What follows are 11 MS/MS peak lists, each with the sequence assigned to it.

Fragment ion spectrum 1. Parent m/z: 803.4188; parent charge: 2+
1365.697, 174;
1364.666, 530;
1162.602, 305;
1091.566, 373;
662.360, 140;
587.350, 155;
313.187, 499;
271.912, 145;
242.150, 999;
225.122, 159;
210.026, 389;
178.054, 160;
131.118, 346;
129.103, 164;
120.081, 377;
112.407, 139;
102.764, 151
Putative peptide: LQAMADELFGLIER
ID confidence: 90%
Alternative assignments: none in contention
Calculated mass: 1604.8232 Da; Intensity explained: 65%; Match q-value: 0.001; Order not shown by the fragments: L1-Q2, D6-F9, G10-R14
Identified fragments:
587.35 → y5
1091.57 → y9
1162.60 → y10
1364.67 → y12
242.15 → b2
313.19 → b3
225.12 → b2-NH3
120.08 → imm F

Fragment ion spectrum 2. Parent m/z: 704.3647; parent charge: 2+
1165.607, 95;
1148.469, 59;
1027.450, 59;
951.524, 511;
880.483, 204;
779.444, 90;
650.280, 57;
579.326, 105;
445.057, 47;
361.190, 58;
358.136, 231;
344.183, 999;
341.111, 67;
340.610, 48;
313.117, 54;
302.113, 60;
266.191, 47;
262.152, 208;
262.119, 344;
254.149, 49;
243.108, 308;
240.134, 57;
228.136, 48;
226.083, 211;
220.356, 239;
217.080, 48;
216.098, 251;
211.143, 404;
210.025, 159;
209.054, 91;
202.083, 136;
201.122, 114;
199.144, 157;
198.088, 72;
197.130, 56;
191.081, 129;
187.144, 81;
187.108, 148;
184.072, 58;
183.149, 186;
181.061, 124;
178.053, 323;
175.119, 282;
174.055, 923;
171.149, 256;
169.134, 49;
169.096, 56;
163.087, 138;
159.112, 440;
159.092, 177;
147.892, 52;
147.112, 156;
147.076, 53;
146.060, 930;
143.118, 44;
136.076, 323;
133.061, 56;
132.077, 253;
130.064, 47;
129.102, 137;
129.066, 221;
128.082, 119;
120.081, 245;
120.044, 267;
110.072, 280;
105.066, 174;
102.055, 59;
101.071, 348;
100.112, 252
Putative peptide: NQDVATSLGYLAR
ID confidence: 99%
Alternative assignments: none in contention
Calculated mass: 1406.7154 Da; Intensity explained: 21%; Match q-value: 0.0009; Order not shown by the fragments: N1-Q2, S7-L8, G9-A12
Identified fragments:
175.12 → y1
579.33 → y5
779.44 → y7
880.48 → y8
951.52 → y9
1165.61 → y11
243.11 → b2
358.14 → b3
226.08 → b2-NH3
341.11 → b3-NH3
101.07 → imm Q
136.08 → imm Y

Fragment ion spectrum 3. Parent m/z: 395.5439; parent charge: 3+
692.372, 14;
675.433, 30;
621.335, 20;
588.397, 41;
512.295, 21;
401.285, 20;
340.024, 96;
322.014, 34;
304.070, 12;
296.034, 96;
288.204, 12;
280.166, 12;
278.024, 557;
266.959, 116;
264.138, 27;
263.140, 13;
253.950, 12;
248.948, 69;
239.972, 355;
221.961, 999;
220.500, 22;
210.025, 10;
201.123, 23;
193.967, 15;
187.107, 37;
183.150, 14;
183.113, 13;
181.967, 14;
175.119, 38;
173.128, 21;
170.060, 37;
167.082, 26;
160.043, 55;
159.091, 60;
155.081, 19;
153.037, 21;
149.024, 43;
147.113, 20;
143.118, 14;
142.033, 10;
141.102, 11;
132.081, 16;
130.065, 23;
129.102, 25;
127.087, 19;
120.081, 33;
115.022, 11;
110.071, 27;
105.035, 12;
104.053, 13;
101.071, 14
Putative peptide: WSAQSLHSLR
ID confidence: 90%
Alternative assignments: none in contention
Calculated mass: 1183.6098 Da; Intensity explained: 5%; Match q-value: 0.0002; Order not shown by the fragments: W1-L6, H7-S8
Identified fragments:
175.12 → y1
288.20 → y2
512.30 → y4
101.07 → imm Q
110.07 → imm H
159.09 → imm W

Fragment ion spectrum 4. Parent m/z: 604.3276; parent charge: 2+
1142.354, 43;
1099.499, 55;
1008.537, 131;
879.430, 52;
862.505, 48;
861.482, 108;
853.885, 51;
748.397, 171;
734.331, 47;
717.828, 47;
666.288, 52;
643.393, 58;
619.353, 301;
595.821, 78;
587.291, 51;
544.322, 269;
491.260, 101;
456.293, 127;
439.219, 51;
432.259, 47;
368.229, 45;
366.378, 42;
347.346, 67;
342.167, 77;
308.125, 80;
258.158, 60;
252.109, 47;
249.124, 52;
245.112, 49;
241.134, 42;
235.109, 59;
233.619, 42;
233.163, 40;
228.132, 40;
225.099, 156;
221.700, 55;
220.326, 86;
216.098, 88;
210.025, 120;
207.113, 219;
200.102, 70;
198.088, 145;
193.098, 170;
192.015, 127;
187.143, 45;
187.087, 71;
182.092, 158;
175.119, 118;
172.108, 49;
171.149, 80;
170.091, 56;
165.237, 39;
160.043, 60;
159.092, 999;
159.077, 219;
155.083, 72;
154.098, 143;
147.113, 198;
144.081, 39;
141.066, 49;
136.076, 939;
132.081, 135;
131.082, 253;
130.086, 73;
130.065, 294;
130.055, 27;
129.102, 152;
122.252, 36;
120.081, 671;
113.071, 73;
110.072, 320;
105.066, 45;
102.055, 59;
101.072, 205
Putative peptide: QAFLEYAPLR
ID confidence: 99%
Alternative assignments: none in contention
Calculated mass: 1206.6397 Da; Intensity explained: 34%; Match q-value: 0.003; Order not shown by the fragments: Q1-A2, A7-L9
Identified fragments:
175.12 → y1
456.29 → y4
619.35 → y5
748.40 → y6
861.48 → y7
1008.54 → y8
200.10 → b2
368.23 → y3-NH3
182.09 → b2-H2O
101.07 → a1
172.11 → a2
595.82 → precursor-NH3(2+)
102.06 → imm E
120.08 → imm F
136.08 → imm Y

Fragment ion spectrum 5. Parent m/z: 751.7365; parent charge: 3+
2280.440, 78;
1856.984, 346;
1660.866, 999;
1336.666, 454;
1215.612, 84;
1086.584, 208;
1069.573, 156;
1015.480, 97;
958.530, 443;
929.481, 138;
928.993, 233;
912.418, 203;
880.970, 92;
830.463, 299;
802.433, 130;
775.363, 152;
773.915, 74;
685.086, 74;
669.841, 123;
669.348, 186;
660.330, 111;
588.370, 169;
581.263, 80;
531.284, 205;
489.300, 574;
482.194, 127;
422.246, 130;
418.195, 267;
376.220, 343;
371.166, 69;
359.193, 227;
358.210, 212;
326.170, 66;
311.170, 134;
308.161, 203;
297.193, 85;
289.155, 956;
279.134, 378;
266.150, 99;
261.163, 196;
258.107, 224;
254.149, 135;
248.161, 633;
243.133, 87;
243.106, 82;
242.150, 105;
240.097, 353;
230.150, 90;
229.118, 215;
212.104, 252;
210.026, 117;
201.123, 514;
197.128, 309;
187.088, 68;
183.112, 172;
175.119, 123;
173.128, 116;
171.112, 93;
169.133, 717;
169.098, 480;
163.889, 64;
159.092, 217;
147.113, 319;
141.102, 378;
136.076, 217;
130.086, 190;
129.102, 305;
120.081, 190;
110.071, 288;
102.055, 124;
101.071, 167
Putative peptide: EVPAPVGGPLPLTLHDEPSATR
ID confidence: 99%
Alternative assignments: none in contention
Calculated mass: 2252.1801 Da; Intensity explained: 31%; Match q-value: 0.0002; Order not shown by the fragments: E1-V2, P5-V6, P9-L10, P11-L14, P18-T21
Identified fragments:
175.12 → y1
531.28 → y5
266.15 → y5(2+)
660.33 → y6
775.36 → y7
912.42 → y8
1336.67 → y12
773.92 → y14(2+)
802.43 → y15(2+)
1660.87 → y16
1856.98 → y18
928.99 → y18(2+)
229.12 → b2
326.17 → b3
308.16 → b3-H2O
102.06 → a1
201.12 → a2
212.10 → GGP internal
254.15 → PVG internal
311.17 → PVGG internal
110.07 → imm H

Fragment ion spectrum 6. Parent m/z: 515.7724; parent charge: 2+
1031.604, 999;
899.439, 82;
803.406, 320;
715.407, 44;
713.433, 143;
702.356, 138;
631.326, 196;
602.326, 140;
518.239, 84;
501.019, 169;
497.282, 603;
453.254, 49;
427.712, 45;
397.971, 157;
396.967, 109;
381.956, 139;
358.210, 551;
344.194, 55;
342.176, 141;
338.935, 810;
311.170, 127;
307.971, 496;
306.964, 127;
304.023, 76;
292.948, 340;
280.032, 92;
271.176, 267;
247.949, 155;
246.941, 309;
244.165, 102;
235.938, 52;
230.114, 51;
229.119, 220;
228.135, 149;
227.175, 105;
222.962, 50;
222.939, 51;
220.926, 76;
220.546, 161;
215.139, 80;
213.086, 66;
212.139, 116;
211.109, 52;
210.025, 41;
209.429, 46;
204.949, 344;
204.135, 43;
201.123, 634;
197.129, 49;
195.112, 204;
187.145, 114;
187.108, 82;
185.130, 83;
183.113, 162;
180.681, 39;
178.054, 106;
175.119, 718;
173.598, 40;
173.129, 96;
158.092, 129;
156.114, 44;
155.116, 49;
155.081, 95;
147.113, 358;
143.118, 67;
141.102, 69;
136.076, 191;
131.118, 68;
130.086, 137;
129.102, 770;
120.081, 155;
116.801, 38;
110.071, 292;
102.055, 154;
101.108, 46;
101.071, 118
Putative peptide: INTALC(+57.02)PGGK
ID confidence: 99%
Alternative assignments: none in contention
Calculated mass: 1029.5277 Da; Intensity explained: 23%; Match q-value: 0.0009; Order not shown by the fragments: I1-N2, P7-G8
Identified fragments:
147.11 → y1
204.14 → y2
358.21 → y4
518.24 → y5
631.33 → y6
702.36 → y7
803.41 → y8
228.14 → b2
129.10 → y1-H2O
130.09 → y1-NH3
187.11 → y2-NH3
899.44 → y9-H2O
211.11 → b2-NH3
311.17 → b3-H2O
101.11 → imm K

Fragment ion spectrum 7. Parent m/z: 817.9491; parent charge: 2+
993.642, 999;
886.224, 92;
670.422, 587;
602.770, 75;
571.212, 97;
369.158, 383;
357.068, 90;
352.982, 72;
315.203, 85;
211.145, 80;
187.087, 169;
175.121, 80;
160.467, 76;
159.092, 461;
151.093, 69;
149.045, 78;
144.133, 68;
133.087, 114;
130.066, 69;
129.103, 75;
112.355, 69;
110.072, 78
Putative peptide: (-17.03)-QAWSDAPLLPIATLR
ID confidence: 90%
Alternative assignments: none in contention
Calculated mass: 1633.8828 Da; Intensity explained: 68%; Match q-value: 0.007; Order not shown by the fragments: Q1-W3, S4-D5, P7-L9, P10-L14
Identified fragments:
175.12 → y1
670.42 → y6
993.64 → y9
369.16 → b3
571.21 → b5
211.15 → PL internal
159.09 → imm W

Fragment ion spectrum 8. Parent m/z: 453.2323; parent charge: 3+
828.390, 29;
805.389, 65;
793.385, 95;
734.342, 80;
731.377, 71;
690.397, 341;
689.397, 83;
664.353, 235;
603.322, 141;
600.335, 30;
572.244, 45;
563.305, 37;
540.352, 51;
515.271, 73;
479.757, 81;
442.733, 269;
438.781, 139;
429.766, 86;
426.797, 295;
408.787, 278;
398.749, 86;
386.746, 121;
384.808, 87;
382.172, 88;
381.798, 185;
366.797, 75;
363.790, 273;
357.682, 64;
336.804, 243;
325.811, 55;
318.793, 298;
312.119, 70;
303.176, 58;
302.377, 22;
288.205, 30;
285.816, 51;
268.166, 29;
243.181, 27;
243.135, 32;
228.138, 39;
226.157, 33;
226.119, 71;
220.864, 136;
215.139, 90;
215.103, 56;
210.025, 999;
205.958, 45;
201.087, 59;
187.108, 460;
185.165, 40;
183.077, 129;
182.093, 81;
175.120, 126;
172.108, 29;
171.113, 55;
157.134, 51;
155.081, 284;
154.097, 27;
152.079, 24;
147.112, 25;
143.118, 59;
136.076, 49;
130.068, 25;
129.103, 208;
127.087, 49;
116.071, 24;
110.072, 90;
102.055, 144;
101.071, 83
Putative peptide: QAEALNQGDKQR
ID confidence: 90%
Alternative assignments: none in contention
Calculated mass: 1356.6746 Da; Intensity explained: 16%; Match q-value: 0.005; Order not shown by the fragments: Q1-E3, L5-N6, G8-K10
Identified fragments:
175.12 → y1
303.18 → y2
603.32 → y5
731.38 → y6
479.76 → y8(2+)
515.27 → y9(2+)
357.68 → y6-NH3(2+)
828.39 → y7-NH3
182.09 → b2-H2O
183.08 → b2-NH3
312.12 → b3-NH3
382.17 → b4-H2O
101.07 → a1
172.11 → a2
102.06 → imm E

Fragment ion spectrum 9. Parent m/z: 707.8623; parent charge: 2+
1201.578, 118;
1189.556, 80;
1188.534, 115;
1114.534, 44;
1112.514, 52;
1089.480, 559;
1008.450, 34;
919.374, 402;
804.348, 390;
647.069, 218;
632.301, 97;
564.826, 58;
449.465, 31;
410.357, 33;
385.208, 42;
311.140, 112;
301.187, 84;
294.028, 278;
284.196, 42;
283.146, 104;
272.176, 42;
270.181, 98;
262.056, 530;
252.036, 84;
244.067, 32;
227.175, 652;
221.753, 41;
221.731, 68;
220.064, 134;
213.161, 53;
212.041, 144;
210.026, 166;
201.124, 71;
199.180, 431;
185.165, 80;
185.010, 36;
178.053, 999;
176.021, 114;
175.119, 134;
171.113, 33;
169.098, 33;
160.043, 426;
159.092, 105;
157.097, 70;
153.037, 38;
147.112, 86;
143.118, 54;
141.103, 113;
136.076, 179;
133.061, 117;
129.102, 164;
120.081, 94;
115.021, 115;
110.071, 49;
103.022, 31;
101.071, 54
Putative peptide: LLVGIDGDEQAER
ID confidence: 99%
Alternative assignments: none in contention
Calculated mass: 1413.7100 Da; Intensity explained: 33%; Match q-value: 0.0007; Order not shown by the fragments: G4-I5, G7-D8, E9-E12
Identified fragments:
175.12 → y1
632.30 → y5
804.35 → y7
919.37 → y8
1089.48 → y10
227.18 → b2
199.18 → a2
270.18 → LVG internal
385.21 → VGID internal
101.07 → imm Q

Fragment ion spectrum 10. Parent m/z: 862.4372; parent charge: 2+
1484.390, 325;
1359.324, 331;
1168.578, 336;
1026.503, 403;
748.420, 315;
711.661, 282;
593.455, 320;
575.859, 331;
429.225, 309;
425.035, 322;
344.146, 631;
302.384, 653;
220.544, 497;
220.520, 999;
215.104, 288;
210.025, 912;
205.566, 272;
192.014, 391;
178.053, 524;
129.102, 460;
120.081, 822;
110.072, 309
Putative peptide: LDDIVAAYDLFANQR
ID confidence: 90%
Alternative assignments: none in contention
Calculated mass: 1722.8577 Da; Intensity explained: 25%; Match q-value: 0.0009; Order not shown by the fragments: L1-D3, I4-V5, Y8-D9, L10-R15
Identified fragments:
748.42 → y6
1026.50 → y8
1168.58 → y10
344.15 → b3
120.08 → imm F

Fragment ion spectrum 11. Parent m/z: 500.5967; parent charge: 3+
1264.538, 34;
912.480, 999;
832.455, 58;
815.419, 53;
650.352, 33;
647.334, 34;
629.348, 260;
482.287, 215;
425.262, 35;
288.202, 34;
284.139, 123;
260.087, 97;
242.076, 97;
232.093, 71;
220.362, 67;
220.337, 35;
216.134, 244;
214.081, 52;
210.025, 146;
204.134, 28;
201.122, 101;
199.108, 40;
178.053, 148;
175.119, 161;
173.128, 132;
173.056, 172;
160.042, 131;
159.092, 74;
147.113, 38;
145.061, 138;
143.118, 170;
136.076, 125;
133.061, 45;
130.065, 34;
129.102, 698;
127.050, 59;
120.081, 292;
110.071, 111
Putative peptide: DGSLSKPWFGHLR
ID confidence: 99%
Alternative assignments: none in contention
Calculated mass: 1498.7681 Da; Intensity explained: 63%; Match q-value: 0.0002; Order not shown by the fragments: D1-G2, L4-K6
Identified fragments:
175.12 → y1
288.20 → y2
425.26 → y3
482.29 → y4
629.35 → y5
815.42 → y6
912.48 → y7
173.06 → b2
260.09 → b3
242.08 → b3-H2O
145.06 → a2
232.09 → a3
173.13 → SL-CO internal
201.12 → SL internal
216.13 → SK internal
284.14 → PW internal
110.07 → imm H
120.08 → imm F
159.09 → imm W

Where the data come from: Digestion protease: trypsin. MS instrument: Orbitrap Fusion. Peaks come from MaxQuant's processed lists, in which most multiply charged fragments are given as 1+.